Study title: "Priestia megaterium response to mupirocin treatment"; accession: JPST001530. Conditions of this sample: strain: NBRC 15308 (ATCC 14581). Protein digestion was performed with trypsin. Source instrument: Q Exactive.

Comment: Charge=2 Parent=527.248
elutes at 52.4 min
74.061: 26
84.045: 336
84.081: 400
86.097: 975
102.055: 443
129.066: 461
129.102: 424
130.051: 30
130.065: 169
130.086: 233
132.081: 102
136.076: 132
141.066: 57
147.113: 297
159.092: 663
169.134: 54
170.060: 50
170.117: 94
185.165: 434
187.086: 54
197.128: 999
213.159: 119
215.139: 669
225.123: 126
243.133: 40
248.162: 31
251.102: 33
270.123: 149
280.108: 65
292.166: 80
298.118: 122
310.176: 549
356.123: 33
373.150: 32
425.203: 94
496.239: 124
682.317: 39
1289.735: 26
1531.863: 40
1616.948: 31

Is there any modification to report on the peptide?
No.

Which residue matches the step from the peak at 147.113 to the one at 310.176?
Subtraction gives 163.063, which matches the residue mass of tyrosine (Y) (163.063).

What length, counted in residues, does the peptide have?
Its length is 8 residues.

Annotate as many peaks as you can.
y1 +K	147.113
y2 +Y	310.176
y3 +D	425.203
y4 +A	496.239
y5 +W	682.317
b2 +EI	243.133
y1-H2O	129.102
y1-NH3	130.086
y2-H2O	292.166
b2-H2O	225.123
a1	102.055
a2	215.139
int WAD	373.150
E-H2O immonium	84.045
K-NH3 immonium	84.081
L/I immonium	86.097
Y immonium	136.076
W immonium	159.092

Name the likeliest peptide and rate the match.
EIEWADYK (secure, 99%)

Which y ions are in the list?
y1, y2, y3, y4 and y5.

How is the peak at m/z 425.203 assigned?
The ion at m/z 425.203 is y3, corresponding to the last 3 residues (DYK), charge 1+.

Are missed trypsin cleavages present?
It has none.

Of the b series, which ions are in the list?
b2.